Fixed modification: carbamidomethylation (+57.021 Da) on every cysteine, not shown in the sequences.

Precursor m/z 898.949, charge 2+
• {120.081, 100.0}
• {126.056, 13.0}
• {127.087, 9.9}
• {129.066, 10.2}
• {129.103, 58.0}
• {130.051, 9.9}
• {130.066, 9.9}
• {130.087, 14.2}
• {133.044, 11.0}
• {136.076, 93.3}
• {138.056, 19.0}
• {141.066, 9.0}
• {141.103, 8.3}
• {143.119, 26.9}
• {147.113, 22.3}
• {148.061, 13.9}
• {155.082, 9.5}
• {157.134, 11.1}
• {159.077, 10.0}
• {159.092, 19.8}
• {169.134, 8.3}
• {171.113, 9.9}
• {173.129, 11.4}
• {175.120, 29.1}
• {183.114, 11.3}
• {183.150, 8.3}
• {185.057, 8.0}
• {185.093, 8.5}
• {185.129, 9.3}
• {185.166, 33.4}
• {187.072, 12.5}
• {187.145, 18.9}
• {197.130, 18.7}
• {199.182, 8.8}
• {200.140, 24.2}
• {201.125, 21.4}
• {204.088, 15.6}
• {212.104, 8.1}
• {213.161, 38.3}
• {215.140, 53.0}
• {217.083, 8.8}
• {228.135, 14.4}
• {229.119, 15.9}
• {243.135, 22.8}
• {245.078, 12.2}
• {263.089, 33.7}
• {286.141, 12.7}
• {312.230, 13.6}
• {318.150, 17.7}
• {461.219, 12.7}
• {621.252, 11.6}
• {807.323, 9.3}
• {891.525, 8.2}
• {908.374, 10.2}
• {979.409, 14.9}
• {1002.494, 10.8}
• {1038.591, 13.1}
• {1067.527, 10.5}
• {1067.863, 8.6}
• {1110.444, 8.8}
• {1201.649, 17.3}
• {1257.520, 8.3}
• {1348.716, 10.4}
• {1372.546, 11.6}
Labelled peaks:
F immonium 120.081
y1-H2O 129.103
y1-NH3 130.087
C(cam) immonium 133.044
y1 147.113
W immonium 159.092
a2 185.166
b2 213.161
b3 312.230
y4 461.219
y5 621.252
y6 807.323
y7 908.374
y8 979.409
y9 1110.444
y10 1257.520
y11 1372.546
Rank 1: LVVIDFMATWCGPCK
Probability correct: 99%
Alternatives: none
Modified residues: only the fixed ones
Chemical formula: C81H125N19O21S3
Theoretical neutral mass: 1795.8460 Da
Intensity explained: 34%
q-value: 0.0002
Protein match: Thioredoxin (778509, A0FDR1)
Precursor neutral mass: 1795.883 Da
Order not shown by the fragments: L1-V2, G12-C14

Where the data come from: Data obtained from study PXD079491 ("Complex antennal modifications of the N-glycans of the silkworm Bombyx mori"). The biological material was derived from Bombyx mori. Silkworm proteins, HILIC-enriched and trypsin-digested in solution (or gel bands in-gel digested), run on an Ultimate 3000 nano-HPLC with PepMap precolumn and a Q Exactive HF by LC-MS/MS. Conditions of this sample: extract: HILIC glycopeptide enrichment, trypsin in-solution digest. The digestion used trypsin. MS/MS on Q Exactive HF, fragmentation by HCD.